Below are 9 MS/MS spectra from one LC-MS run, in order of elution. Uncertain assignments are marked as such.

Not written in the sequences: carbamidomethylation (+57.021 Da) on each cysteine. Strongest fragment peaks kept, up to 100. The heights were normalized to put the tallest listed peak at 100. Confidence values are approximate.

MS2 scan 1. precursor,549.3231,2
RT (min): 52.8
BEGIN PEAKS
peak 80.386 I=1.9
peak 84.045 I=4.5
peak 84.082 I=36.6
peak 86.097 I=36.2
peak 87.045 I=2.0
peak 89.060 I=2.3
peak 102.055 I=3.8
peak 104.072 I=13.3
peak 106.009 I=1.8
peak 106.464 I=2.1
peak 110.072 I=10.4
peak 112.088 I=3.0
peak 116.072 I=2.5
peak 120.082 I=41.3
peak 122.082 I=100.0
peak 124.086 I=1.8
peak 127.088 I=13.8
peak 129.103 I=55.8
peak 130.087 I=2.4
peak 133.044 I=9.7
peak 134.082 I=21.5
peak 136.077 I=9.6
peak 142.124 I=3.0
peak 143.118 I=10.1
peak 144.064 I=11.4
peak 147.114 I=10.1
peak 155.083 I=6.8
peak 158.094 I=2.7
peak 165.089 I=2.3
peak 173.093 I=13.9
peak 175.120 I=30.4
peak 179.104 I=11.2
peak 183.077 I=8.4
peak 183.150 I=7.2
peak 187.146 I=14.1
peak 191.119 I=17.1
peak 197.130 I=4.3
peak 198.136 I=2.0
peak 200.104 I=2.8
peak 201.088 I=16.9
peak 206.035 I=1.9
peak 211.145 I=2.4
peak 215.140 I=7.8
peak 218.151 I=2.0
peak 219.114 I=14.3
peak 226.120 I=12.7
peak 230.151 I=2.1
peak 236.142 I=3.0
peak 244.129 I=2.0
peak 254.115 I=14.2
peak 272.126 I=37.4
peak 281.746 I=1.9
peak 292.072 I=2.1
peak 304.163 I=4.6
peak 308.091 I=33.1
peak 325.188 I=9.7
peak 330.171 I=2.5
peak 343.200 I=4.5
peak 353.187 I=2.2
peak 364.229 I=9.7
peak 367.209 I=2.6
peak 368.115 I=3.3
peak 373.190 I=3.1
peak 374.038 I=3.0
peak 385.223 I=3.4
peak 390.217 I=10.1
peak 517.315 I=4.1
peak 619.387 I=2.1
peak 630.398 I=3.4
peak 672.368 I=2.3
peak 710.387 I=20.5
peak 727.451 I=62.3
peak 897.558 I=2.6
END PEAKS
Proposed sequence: EAAVPLKVDR
Reliability: 99%
Calculated monoisotopic mass: 1096.6241 Da | Explained intensity: 35% | Backbone bonds with an ion: 6 of 9 | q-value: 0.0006 | From protein: dihydropyrimidinase (A0A4D5S1Q1)
Marked peaks:
175.12 y1 +R
517.32 y4 +KVD
630.40 y5 +L
727.45 y6 +P
364.23 y6++
897.56 y8 +AV
201.09 b2 +EA
272.13 b3 +A
158.09 y1-NH3
183.08 b2-H2O
254.12 b3-H2O
353.19 b4-H2O
102.06 a1
173.09 a2
244.13 a3
343.20 internal KVD
84.05 imm(E-H2O)
84.08 imm(K-NH3)
86.10 imm(L/I)
112.09 imm(R-NH3)

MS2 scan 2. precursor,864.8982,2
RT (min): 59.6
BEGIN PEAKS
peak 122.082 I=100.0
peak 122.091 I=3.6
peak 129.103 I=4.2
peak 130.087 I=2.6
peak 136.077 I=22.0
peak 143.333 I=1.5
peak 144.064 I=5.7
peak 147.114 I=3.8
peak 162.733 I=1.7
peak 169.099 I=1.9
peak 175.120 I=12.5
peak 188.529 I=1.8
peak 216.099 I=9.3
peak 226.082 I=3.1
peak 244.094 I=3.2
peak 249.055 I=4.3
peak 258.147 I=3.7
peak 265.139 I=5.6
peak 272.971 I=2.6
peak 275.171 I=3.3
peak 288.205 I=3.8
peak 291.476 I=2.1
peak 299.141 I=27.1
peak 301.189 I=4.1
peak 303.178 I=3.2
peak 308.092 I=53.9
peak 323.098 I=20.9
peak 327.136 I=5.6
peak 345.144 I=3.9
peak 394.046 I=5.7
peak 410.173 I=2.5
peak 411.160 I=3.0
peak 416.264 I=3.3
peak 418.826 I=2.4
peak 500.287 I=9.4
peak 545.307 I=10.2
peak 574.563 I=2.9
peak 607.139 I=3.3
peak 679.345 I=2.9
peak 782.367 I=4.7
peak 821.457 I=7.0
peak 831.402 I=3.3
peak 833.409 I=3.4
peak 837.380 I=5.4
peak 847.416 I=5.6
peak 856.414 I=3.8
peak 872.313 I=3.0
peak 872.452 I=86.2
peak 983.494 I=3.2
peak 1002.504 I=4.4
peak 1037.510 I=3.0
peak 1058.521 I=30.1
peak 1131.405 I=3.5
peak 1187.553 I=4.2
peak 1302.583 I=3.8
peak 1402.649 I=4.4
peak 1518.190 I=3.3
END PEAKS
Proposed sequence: YYTNEGEPTEELQR
Reliability: 99%
Calculated monoisotopic mass: 1727.7639 Da | Explained intensity: 40% | Backbone bonds with an ion: 8 of 13 | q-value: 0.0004
Marked peaks:
175.12 y1 +R
303.18 y2 +Q
416.26 y3 +L
545.31 y4 +E
872.45 y7 +PTE
1058.52 y9 +GE
1187.55 y10 +E
1402.65 y12 +TN
327.14 b2 +YY
983.49 y8-H2O
410.17 b3-H2O
299.14 a2
345.14 internal TNE
136.08 imm(Y)

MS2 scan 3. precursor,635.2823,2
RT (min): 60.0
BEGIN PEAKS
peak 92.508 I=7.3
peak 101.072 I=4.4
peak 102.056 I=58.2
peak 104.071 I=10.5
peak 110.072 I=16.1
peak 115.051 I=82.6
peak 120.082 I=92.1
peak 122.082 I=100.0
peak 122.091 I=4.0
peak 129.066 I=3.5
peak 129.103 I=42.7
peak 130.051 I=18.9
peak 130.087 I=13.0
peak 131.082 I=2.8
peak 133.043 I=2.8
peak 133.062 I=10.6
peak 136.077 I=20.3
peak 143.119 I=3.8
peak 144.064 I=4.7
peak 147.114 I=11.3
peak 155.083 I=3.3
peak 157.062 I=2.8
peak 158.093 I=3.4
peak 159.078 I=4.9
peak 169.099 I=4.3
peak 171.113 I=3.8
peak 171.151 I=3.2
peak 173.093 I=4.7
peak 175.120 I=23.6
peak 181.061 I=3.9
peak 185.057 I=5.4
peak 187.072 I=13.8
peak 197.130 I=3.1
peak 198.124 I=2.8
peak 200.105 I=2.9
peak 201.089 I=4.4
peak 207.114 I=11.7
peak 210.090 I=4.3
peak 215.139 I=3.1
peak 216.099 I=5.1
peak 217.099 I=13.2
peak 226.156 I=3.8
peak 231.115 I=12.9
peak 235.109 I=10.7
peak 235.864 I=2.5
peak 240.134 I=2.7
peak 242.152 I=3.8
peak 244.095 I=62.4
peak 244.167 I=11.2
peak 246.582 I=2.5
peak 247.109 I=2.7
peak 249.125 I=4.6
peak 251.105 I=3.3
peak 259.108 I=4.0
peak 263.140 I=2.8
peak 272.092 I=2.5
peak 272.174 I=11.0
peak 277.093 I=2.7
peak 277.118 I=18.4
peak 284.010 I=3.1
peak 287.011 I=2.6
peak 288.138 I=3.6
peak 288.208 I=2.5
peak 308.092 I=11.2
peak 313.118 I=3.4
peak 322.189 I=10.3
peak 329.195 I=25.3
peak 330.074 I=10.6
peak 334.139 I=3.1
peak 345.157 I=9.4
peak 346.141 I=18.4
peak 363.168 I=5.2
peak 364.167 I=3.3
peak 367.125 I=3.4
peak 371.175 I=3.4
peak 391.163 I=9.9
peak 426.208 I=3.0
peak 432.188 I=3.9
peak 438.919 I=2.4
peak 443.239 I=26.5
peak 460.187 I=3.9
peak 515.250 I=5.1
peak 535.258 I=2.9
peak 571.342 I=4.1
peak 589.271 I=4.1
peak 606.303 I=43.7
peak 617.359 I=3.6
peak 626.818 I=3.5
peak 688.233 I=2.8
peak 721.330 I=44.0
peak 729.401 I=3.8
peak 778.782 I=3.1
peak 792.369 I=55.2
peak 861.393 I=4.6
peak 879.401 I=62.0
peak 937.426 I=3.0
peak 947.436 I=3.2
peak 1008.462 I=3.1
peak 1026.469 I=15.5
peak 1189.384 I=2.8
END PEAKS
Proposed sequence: GGEFSADYNGPR
Reliability: 99%
Calculated monoisotopic mass: 1268.5422 Da | Explained intensity: 61% | Backbone bonds with an ion: 10 of 11 | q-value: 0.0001
Marked peaks:
175.12 y1 +R
272.17 y2 +P
329.20 y3 +G
443.24 y4 +N
606.30 y5 +Y
721.33 y6 +D
792.37 y7 +A
879.40 y8 +S
1026.47 y9 +F
115.05 b2 +GG
244.10 b3 +E
391.16 b4 +F
158.09 y1-NH3
426.21 y4-NH3
589.27 y5-NH3
861.39 y8-H2O
1008.46 y9-H2O
460.19 b5-H2O
216.10 a3
363.17 a4
131.08 internal SA-CO
155.08 internal GP
159.08 internal SA
187.07 internal GE
207.11 internal FS-CO
217.10 internal FS-H2O
235.11 internal FS
249.13 internal EF-CO
259.11 internal EF-H2O
277.12 internal EF
334.14 internal GEF
432.19 internal YNGP
102.06 imm(E)
120.08 imm(F)
136.08 imm(Y)

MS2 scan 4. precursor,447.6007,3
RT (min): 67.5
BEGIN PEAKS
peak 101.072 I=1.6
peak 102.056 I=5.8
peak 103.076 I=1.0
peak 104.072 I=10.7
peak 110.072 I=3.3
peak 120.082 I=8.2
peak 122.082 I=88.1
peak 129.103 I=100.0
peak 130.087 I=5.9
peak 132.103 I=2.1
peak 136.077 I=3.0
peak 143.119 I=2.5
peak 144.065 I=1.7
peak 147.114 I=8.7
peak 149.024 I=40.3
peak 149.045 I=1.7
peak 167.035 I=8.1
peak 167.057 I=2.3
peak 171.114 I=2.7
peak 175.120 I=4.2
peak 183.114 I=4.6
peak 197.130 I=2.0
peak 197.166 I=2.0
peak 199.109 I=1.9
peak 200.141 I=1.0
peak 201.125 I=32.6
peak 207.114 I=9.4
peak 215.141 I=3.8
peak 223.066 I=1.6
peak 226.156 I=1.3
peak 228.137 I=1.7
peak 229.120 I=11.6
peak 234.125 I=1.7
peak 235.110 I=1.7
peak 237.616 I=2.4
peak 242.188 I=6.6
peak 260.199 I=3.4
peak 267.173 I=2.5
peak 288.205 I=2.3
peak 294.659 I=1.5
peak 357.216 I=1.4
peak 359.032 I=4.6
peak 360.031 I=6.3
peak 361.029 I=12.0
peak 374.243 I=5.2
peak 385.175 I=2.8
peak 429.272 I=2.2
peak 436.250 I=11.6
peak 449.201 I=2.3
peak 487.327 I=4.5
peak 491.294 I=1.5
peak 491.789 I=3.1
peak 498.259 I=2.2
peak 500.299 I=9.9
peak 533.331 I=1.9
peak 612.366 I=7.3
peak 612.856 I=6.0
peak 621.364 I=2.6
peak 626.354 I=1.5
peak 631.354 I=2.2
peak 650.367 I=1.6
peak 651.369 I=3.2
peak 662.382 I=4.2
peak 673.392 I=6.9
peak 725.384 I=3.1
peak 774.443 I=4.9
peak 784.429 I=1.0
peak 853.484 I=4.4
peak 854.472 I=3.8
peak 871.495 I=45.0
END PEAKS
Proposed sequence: VEIKPTGEINLK
Reliability: 99%
Calculated monoisotopic mass: 1339.7711 Da | Explained intensity: 51% | Backbone bonds with an ion: 10 of 11 | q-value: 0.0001 | From protein: Vitellogenin domain-containing protein (IscW_ISCW004526, B7PH02)
Marked peaks:
147.11 y1 +K
260.20 y2 +L
374.24 y3 +N
487.33 y4 +I
673.39 y6 +GE
774.44 y7 +T
871.50 y8 +P
436.25 y8++
500.30 y9++ +K
621.36 y11++ +EI
229.12 b2 +VE
854.47 b8
129.10 y1-H2O
130.09 y1-NH3
242.19 y2-H2O
357.22 y3-NH3
853.48 y8-H2O
491.29 y9-H2O++
491.79 y9-NH3++
612.86 y11-NH3++
201.13 a2
385.18 internal PTGE
498.26 internal PTGEI
102.06 imm(E)

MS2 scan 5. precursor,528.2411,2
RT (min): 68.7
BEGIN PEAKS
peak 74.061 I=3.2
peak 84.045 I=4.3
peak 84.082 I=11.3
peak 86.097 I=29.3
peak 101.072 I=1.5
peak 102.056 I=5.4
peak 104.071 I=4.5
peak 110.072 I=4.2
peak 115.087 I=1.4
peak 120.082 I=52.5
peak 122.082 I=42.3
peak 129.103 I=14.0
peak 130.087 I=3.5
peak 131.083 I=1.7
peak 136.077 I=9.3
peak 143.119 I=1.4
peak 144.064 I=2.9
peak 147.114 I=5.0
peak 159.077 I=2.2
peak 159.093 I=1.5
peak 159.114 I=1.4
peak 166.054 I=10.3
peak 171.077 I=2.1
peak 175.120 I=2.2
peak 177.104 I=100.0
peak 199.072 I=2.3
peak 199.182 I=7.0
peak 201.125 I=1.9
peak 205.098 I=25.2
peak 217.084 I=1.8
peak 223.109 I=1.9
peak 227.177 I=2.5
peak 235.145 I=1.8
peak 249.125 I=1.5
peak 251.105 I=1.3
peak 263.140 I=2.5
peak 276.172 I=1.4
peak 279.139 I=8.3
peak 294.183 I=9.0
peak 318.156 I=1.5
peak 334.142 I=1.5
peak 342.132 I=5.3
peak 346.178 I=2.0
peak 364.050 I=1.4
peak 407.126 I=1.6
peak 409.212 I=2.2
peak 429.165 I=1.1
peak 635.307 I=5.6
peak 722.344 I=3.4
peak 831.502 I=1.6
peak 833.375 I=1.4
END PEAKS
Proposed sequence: GFESPEDFK
Reliability: 99%
Calculated monoisotopic mass: 1054.4607 Da | Explained intensity: 62% | Backbone bonds with an ion: 6 of 8 | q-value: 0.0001 | From protein: Secreted protein, putative (8033134, B7PY91)
Marked peaks:
147.11 y1 +K
294.18 y2 +F
409.21 y3 +D
635.31 y5 +PE
318.16 y5++
722.34 y6 +S
205.10 b2 +GF
334.14 b3 +E
129.10 y1-H2O
130.09 y1-NH3
276.17 y2-H2O
833.38 y7-H2O
177.10 a2
199.07 internal ES-H2O
217.08 internal ES
342.13 internal PED
429.17 internal SPED
84.05 imm(E-H2O)
84.08 imm(K-NH3)
102.06 imm(E)
120.08 imm(F)

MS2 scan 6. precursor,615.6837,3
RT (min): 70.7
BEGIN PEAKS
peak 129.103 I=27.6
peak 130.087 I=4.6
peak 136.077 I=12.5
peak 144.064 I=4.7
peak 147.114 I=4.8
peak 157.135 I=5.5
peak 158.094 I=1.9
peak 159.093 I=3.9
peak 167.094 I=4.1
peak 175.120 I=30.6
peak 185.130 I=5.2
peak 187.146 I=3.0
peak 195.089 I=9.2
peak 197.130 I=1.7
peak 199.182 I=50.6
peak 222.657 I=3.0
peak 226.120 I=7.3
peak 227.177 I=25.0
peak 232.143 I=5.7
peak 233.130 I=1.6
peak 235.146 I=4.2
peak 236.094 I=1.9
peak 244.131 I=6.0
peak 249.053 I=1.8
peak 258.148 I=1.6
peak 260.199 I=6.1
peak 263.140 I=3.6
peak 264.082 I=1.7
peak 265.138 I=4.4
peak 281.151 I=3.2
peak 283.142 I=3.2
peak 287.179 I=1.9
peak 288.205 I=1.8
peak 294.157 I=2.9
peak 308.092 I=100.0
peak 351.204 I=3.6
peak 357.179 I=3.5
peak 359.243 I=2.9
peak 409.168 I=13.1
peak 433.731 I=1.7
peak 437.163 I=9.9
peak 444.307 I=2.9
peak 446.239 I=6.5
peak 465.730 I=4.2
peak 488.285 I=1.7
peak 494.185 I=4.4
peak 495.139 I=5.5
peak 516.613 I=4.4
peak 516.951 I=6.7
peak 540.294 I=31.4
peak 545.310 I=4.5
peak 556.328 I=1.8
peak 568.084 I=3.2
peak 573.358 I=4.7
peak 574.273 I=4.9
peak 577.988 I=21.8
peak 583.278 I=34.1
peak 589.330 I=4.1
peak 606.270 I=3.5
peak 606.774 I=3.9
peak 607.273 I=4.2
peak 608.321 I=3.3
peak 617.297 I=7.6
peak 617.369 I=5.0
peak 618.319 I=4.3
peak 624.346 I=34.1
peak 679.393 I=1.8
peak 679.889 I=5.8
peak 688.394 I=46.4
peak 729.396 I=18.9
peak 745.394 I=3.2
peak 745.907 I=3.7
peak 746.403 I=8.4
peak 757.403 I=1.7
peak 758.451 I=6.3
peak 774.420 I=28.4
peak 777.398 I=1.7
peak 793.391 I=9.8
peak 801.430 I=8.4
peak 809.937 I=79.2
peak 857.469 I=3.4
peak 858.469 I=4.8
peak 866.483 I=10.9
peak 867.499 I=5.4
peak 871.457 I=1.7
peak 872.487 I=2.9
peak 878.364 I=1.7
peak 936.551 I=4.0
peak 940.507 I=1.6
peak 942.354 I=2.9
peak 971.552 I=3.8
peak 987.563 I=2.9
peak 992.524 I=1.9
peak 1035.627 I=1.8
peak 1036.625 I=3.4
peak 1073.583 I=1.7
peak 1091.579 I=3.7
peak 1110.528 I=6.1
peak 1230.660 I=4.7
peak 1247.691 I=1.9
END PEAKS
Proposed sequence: ILAGDKPYITAEELRR
Reliability: 99%
Calculated monoisotopic mass: 1844.0156 Da | Explained intensity: 50% | Backbone bonds with an ion: 10 of 15 | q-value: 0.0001
Marked peaks:
175.12 y1 +R
444.31 y3 +LR
222.66 y3++
573.36 y4 +E
287.18 y4++
987.56 y8
1247.69 y10 +PY
624.35 y10++
688.39 y11++ +K
745.91 y12++ +D
774.42 y13++ +G
516.61 y13+++
809.94 y14++ +A
540.29 y14+++
866.48 y15++ +L
577.99 y15+++
227.18 b2 +IL
158.09 y1-NH3
556.33 y4-NH3
1230.66 y10-NH3
679.39 y11-H2O++
801.43 y14-NH3++
857.47 y15-H2O++
199.18 a2
157.14 internal LA-CO
185.13 internal LA
244.13 internal DK
357.18 internal LAGD
136.08 imm(Y)
516.95 y13+++ isotope

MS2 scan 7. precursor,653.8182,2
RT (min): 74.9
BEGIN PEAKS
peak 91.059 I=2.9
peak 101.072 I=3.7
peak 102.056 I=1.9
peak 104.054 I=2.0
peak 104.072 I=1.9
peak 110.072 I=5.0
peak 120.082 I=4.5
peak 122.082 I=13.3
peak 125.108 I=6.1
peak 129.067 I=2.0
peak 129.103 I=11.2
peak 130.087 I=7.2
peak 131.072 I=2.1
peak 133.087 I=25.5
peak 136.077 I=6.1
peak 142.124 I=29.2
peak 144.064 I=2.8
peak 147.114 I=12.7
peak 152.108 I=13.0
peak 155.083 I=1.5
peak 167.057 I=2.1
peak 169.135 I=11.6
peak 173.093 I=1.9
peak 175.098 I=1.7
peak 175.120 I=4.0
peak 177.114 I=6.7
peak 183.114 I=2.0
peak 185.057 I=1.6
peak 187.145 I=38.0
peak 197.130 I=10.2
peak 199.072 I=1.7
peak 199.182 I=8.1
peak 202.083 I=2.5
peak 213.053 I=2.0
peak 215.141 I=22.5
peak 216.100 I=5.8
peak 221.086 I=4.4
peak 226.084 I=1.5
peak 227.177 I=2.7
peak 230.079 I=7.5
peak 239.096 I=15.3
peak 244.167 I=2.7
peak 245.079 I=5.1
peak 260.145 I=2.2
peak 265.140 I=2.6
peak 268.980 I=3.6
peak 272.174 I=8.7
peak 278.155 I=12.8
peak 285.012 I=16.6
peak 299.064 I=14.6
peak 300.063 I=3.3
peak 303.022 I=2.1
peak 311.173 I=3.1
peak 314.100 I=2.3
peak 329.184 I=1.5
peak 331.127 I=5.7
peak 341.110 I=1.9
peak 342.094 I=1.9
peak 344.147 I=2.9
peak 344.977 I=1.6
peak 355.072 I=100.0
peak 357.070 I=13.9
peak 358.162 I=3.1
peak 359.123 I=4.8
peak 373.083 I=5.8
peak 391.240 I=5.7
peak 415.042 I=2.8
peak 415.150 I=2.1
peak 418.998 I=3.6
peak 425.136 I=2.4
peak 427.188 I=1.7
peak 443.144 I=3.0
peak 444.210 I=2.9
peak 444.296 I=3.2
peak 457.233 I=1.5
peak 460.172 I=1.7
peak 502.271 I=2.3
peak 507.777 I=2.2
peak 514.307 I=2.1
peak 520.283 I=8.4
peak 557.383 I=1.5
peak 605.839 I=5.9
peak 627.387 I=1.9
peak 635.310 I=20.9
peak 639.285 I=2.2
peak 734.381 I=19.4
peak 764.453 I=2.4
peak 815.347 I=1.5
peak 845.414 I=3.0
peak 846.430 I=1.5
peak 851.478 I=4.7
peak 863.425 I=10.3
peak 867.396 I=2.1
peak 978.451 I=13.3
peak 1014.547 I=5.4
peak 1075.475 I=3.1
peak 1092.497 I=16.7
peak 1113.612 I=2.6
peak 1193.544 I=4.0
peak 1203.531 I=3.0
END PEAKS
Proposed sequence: LTNDEVDEIMK
Reliability: 99%
Calculated monoisotopic mass: 1305.6122 Da | Explained intensity: 37% | Backbone bonds with an ion: 10 of 10 | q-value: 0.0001
Marked peaks:
147.11 y1 +K
278.16 y2 +M
391.24 y3 +I
520.28 y4 +E
635.31 y5 +D
734.38 y6 +V
863.43 y7 +E
978.45 y8 +D
1092.50 y9 +N
1193.54 y10 +T
215.14 b2 +LT
329.18 b3 +N
444.21 b4 +D
129.10 y1-H2O
130.09 y1-NH3
260.15 y2-H2O
502.27 y4-H2O
845.41 y7-H2O
1075.48 y9-NH3
197.13 b2-H2O
311.17 b3-H2O
427.19 b4-NH3
187.15 a2
331.13 internal TND
341.11 internal NDE-H2O
344.15 internal DEV
358.16 internal DEI
359.12 internal NDE
457.23 internal VDEI
460.17 internal TNDE
102.06 imm(E)
104.05 imm(M)

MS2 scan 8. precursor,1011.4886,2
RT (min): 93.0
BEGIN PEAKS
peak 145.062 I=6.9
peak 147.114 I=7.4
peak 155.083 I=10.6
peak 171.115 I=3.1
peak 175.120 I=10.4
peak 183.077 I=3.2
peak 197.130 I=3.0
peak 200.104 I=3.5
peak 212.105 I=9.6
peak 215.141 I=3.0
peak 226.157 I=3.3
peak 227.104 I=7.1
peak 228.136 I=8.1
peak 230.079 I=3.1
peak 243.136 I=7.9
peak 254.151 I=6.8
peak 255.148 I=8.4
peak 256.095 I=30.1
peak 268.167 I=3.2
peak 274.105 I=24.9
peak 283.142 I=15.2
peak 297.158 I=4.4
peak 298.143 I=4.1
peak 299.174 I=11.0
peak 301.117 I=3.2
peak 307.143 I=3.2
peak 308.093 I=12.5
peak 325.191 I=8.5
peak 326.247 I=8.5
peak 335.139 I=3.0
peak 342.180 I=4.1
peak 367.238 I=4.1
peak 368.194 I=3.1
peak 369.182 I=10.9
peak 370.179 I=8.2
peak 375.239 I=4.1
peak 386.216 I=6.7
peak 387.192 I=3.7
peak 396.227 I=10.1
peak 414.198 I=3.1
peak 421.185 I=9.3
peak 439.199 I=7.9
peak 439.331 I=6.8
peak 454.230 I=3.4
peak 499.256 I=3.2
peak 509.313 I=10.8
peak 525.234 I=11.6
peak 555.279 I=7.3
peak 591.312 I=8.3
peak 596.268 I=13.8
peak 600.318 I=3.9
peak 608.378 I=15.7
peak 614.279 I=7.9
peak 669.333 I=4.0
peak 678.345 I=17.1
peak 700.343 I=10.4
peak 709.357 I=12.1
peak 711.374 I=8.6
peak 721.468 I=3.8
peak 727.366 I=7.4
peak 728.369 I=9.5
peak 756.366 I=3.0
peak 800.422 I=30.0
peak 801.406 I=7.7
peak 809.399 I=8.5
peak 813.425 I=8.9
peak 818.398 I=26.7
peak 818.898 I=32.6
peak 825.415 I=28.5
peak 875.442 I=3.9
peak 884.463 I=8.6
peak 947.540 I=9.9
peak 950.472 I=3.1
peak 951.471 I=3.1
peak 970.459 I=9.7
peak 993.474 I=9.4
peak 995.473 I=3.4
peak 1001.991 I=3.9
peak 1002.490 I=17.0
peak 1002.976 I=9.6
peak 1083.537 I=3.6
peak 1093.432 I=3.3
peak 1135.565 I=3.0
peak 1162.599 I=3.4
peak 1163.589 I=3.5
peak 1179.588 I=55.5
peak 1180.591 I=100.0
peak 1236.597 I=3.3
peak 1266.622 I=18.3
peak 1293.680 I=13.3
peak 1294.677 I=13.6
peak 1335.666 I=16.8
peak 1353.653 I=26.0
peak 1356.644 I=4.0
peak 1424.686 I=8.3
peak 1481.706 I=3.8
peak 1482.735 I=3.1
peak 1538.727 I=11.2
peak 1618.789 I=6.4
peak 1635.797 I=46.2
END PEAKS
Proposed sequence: GSELPGGASSPAWFSSESLR
Reliability: 99%
Calculated monoisotopic mass: 2020.9490 Da | Explained intensity: 46% | Backbone bonds with an ion: 14 of 19 | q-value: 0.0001
Marked peaks:
175.12 y1 +R
375.24 y3 +SL
591.31 y5 +SE
678.35 y6 +S
825.42 y7 +F
1179.59 y10 +PAW
1266.62 y11 +S
1353.65 y12 +S
1424.69 y13 +A
1481.71 y14 +G
1538.73 y15 +G
1635.80 y16 +P
818.40 y16++
145.06 b2 +GS
274.11 b3 +E
387.19 b4 +L
669.33 b8
756.37 b9 +S
1335.67 y12-H2O
1618.79 y16-NH3
809.40 y16-H2O++
256.10 b3-H2O
369.18 b4-H2O
993.47 b12-H2O
1002.49 precursor-H2O++
1002.98 precursor-NH3++
212.11 internal PGG
268.17 internal LPG
283.14 internal PGGA
325.19 internal LPGG
818.90 y16++ isotope

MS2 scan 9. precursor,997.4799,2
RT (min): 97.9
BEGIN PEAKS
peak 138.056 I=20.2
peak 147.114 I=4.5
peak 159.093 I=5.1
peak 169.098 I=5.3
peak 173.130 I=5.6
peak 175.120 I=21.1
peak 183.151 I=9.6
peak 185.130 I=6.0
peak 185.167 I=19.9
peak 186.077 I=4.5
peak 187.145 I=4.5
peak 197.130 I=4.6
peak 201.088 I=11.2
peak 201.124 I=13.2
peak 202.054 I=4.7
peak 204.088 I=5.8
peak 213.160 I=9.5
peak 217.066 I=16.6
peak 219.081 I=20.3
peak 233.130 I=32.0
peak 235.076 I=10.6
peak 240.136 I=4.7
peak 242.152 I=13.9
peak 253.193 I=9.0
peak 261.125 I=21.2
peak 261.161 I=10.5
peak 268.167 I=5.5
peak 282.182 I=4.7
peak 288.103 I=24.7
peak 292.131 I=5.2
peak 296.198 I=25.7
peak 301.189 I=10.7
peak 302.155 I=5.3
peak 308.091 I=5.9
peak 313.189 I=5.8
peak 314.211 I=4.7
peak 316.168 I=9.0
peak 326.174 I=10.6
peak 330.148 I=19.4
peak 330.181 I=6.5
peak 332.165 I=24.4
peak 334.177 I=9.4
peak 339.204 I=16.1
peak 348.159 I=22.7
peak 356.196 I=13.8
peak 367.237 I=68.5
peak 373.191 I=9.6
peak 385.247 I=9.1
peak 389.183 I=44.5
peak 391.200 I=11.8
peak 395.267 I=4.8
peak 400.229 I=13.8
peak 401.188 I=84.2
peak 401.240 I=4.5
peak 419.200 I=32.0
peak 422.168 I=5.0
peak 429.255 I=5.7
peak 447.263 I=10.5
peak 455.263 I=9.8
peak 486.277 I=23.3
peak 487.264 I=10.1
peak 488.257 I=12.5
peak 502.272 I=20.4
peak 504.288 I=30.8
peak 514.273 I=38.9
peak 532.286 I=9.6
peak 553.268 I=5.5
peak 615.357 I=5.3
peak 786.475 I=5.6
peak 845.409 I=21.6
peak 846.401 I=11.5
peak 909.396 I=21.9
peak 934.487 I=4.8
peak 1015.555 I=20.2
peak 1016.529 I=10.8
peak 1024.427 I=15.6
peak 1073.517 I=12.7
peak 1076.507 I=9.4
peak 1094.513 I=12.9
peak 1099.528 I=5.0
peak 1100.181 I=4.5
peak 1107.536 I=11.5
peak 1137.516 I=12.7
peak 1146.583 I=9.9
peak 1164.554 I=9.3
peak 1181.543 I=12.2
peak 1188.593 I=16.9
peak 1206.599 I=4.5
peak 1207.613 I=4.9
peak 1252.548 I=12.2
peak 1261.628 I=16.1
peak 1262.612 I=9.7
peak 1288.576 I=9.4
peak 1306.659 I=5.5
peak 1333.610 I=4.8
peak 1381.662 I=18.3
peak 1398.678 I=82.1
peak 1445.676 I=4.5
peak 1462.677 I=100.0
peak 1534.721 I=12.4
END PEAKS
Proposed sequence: IAM[Oxidation]SIPIDIDAGMNM[Oxidation]VDR
Reliability: 50%
Runners-up: IAM[Oxidation]SIPIDIDAGM[Oxidation]NMVDR - 50%
From protein: Putative vitellogenin-1 (A0A4D5RFE2)
Marked peaks (best match):
175.12 y1 +R
909.40 y8
1024.43 y9 +D
1137.52 y10 +I
1252.55 y11 +D
1462.68 y13 +PI
185.13 b2 +IA
332.17 b3 +M[Oxidation]
419.20 b4 +S
532.29 b5 +I
1073.52 y10-CH4SO
1398.68 y13-CH4SO
268.17 b3-CH4SO
401.19 b4-H2O
514.27 b5-H2O
504.29 a5
326.17 internal PID
330.15 internal M[Oxidation]SI-H2O
348.16 internal M[Oxidation]SI

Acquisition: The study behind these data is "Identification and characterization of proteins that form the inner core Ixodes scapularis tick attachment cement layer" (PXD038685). Organisms in this study: Ixodes scapularis and Oryctolagus cuniculus. The study identifies proteins forming the inner core layer of Ixodes scapularis attachment cement, aiming to find targets whose disruption would prevent tick feeding. Cement was isolated by laser-capture microdissection from cryosections of rabbit skin biopsies at sites where adult female ticks had been attached for 6 h or 24 h, and proteins were identified by LC-MS/MS, with unfed tick mouthparts used for comparison. Sample details: extract: urea protein extract, trypsin digest. Proteins were digested with trypsin. Recorded on Q Exactive HF.